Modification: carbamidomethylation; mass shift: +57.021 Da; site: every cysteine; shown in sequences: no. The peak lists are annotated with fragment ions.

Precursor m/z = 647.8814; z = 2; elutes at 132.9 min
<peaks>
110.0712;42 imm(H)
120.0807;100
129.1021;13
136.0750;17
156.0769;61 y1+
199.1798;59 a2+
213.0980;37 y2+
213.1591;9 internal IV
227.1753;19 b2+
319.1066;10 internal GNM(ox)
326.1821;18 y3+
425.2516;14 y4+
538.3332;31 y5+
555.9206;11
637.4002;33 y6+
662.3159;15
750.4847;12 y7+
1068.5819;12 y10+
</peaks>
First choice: LLGNM(ox)IVIVLGH [very high]
Mods: oxidation on M5 | Monoisotopic mass: 1293.7479 Da | Precursor neutral mass: 1293.748 Da | Specificity: one end was not made by the enzyme | Order taken from the database: G3-M5

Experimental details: Protein cleavage by trypsin. Acquired on Q Exactive Plus.